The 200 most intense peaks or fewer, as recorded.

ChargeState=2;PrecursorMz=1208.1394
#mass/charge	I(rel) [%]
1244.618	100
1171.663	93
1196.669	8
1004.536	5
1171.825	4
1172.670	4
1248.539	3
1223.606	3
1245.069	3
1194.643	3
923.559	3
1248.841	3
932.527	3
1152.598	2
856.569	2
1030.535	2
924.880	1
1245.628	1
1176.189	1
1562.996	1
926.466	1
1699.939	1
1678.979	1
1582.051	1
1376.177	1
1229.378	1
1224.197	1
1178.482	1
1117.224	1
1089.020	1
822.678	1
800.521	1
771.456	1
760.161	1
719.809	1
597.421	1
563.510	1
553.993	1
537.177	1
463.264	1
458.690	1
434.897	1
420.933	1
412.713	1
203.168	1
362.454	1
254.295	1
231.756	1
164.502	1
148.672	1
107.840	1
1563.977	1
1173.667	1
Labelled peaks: y11 1171.663, b12 1244.618, y11 isotope 1172.670, y11 2nd isotope 1173.667, b12 isotope 1245.628
Best hit: NLSNLTINASSESVSPLSEALLR [toss-up]
Measured neutral mass: 2414.264 Da

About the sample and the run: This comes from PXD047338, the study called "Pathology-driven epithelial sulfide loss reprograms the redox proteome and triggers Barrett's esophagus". The material is from Homo sapiens. Recorded for this sample: material: esophageal biopsy. The protease used was trypsin. Source instrument: timsTOF Pro 2.